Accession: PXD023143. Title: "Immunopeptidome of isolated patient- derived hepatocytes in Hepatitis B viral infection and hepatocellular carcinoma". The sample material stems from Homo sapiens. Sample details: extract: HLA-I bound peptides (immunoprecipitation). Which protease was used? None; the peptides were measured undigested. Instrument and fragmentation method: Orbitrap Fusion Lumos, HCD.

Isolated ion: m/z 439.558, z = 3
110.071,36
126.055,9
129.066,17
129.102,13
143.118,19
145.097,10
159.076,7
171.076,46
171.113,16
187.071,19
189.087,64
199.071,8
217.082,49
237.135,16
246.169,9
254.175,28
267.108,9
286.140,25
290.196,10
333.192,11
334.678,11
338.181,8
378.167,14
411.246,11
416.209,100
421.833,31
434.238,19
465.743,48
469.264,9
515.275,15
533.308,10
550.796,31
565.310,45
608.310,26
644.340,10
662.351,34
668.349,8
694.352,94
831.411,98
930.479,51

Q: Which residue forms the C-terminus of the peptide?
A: Residue: tyrosine (Y).

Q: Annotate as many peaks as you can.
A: 110.07 [immonium H]; 143.12 [internal AV-CO]; 159.08 [internal DA-CO]; 171.11 [internal AV]; 187.07 [internal DA]; 189.09 [a2+]; 199.07 [b2-H2O+]; 217.08 [b2+]; 237.14 [internal VH]; 267.11 [internal HE]; 286.14 [internal DAV]; 338.18 [y2+]; 416.21 [y6++]; 465.74 [y7++]; 515.28 [y8++]; 550.80 [y9++]; 565.31 [y4+]; 608.31 [y10++]; 694.35 [y5+]; 831.41 [y6+]; 930.48 [y7+]

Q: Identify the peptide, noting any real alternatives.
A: TDAVVHEVQRY
Conf.: 0.99
Not ruled out: n/a

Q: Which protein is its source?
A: Cytochrome P450 2C9 (CYP2C9, P11712), residues 348 to 358; number of other genes with the same peptide: 1.